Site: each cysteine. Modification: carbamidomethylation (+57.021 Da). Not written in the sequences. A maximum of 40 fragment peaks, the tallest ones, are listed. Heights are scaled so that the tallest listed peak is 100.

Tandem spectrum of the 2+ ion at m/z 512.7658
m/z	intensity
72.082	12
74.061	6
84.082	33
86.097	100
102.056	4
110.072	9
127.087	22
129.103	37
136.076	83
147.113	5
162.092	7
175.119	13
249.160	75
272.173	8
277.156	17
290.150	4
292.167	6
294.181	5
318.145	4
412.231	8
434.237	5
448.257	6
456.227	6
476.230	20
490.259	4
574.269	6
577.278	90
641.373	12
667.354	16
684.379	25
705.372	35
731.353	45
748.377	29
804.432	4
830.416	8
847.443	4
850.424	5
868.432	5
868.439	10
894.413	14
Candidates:
- IYK(carb)TGM(ox)PR (confidence 90%)
Modifications: carbamylation on K3 and oxidation on M6
Formula: C44H73N13O13S
Mass error: -0.1 ppm
Matched intensity: 68%
Backbone bonds with an ion: 6 of 7
Neutral mass: 1023.517 Da
Marked peaks: 74.061 imm T, 86.097 imm L/I, 136.076 imm Y, 175.119 y1, 249.160 a2, 272.173 y2, 277.156 b2, 412.231 y4-CH4SO, 448.257 b3, 456.227 y7^2, 476.230 y4, 577.278 y5, 684.379 y6-CH4SO, 731.353 y6-NH3, 748.377 y6, 847.443 y7-CH4SO, 850.424 b7, 894.413 y7-NH3

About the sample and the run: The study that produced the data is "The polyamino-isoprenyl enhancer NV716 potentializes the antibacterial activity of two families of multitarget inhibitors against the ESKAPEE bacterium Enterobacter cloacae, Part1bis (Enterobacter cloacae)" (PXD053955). Derived from Enterobacter cloacae. Recorded for this sample: strain: ATCC 23355; material: cell lysate; extract: streptavidin enrichment of click-labelled proteins. The peptides come from proteins digested with trypsin. The instrument in this experiment was Q Exactive Plus. Charge deconvolution was applied to those fragments whose charge was readable.